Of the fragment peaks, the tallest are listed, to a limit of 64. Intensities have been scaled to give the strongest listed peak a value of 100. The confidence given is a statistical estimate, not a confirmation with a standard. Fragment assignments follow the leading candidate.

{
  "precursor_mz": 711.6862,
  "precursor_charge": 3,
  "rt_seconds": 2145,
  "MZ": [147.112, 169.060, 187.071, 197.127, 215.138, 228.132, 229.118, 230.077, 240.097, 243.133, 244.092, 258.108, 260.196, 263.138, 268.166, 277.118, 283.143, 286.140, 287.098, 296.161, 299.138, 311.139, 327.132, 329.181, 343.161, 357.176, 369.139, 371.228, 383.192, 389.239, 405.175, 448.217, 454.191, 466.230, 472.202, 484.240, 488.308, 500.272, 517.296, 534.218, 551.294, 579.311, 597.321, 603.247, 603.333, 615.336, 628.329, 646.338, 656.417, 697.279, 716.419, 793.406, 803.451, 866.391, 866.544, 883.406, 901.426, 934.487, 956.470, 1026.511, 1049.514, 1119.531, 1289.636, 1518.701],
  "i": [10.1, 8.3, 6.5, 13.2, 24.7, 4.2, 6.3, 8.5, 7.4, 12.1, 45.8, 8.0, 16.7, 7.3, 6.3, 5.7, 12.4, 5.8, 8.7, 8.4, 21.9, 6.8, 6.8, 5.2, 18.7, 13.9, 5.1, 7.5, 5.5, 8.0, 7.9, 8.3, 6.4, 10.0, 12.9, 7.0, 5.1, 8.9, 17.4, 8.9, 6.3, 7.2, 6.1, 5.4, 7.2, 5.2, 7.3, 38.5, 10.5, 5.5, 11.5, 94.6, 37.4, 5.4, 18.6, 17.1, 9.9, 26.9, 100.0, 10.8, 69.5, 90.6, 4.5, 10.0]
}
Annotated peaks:
- y1, 147.112
- y2, 260.196
- y3, 389.239
- y4, 517.296
- y5, 646.338
- y6, 793.406
- y7, 956.470
- y8, 1119.531
- y10, 1289.636
- y12, 1518.701
- b2, 243.133
- b6, 615.336
- b9, 901.426
- y3-H2O, 371.228
- y4-NH3, 500.272
- y5-H2O, 628.329
- b3-H2O, 296.161
- b4-H2O, 383.192
- b5-H2O, 484.240
- b6-H2O, 597.321
- b9-H2O, 883.406
- a2, 215.138
- internal IN, 228.132
- internal ND, 230.077
- internal EQ-H2O, 240.097
- internal EQ, 258.108
- internal FE, 277.118
- internal YF-CO, 283.143
- internal DGL, 286.140
- internal NDG, 287.098
- internal YY-CO, 299.138
- internal YF, 311.139
- internal YY, 327.132
- internal TIN, 329.181
- internal IND, 343.161
- internal FEQ, 405.175
- internal FEQE, 534.218
- internal YYFE, 603.247
Sequences that fit:
1. ELASTINDGLYYFEQELK 99%
Modifications: none; Formula: C97H145N21O33; Theoretical neutral mass: 2132.0314 Da; Intensity explained: 64%; Cleavages seen: 12 of 17; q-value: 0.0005; Residues the ladder does not order: E1-L2, A3-I6, N7-D8

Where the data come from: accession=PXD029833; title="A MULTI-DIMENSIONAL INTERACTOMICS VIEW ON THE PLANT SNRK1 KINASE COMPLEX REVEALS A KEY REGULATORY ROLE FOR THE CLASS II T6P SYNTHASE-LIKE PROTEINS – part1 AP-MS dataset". The sample originates from Arabidopsis thaliana. The proteins were cleaved with trypsin.